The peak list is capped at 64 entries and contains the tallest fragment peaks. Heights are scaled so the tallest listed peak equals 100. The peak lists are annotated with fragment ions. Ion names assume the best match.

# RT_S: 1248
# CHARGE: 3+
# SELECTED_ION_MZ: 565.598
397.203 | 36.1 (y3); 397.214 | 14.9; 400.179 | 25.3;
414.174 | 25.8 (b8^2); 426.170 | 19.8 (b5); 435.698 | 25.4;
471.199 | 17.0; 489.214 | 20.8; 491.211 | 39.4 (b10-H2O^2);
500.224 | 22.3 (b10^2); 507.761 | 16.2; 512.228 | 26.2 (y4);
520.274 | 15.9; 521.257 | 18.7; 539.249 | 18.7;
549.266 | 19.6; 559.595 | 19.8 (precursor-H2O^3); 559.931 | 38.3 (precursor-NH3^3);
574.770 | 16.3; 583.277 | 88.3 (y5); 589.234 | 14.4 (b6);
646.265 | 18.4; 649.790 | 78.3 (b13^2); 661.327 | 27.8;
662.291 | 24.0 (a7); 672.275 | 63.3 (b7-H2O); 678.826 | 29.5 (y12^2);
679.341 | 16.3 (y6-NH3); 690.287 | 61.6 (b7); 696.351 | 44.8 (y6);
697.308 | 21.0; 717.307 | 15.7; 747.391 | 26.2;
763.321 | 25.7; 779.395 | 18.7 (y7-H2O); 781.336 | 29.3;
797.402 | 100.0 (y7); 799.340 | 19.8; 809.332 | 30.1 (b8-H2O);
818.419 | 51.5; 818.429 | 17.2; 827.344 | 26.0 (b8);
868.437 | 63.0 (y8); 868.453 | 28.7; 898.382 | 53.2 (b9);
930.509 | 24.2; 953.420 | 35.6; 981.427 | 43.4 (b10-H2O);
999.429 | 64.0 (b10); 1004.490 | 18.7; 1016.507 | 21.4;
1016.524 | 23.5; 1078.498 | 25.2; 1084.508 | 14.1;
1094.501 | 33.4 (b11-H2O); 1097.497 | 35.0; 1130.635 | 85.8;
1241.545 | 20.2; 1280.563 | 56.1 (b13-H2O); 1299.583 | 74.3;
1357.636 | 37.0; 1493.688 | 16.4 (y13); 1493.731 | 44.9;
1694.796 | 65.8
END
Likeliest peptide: GGSHSYTHATIAN[Deamidated]YSK
Reliability: 99%
Other possibilities: none
PTMs: deamidation on N13 | Bonds covered: 11 of 15 | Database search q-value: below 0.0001 | Measured neutral mass: 1693.772 Da | Order taken from the database: G1-S3, Y14-K16

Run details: Taxonomy: Chryseobacterium nematophagum. Sample conditions: material: culture supernatant (secreted proteins); genotype: wild type; time: overnight culture; extract: TCA precipitation. Proteolysis: trypsin. Acquired on timsTOF HT.